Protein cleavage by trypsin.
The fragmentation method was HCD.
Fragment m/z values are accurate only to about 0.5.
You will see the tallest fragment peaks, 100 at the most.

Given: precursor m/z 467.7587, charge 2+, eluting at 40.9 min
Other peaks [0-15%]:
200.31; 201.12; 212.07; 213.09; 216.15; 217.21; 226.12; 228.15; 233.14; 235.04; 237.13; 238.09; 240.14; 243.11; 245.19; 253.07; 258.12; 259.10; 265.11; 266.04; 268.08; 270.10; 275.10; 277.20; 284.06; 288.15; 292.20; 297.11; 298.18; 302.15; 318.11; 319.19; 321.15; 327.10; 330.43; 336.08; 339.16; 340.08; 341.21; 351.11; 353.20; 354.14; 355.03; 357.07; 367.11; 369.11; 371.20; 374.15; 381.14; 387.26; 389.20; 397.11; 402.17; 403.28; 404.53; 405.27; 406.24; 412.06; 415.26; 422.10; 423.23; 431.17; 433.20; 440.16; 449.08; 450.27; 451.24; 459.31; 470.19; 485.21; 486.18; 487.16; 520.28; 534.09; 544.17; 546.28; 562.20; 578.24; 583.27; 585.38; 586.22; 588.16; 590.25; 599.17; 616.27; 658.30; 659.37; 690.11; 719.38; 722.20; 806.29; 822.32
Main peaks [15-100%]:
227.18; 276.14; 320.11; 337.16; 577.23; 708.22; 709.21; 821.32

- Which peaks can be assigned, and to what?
  y2 at 276.14; y3 at 389.20; y4 at 520.28; y5 at 577.23; y6 at 708.22; y7 at 821.32; b2 at 227.18; b4 at 415.26; b5 at 546.28; y2-H2O at 258.12; y5 iso1 at 578.24; y6 iso1 at 709.21; y7 iso1 at 822.32

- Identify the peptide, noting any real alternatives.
  1. LLMGMIEK 0.99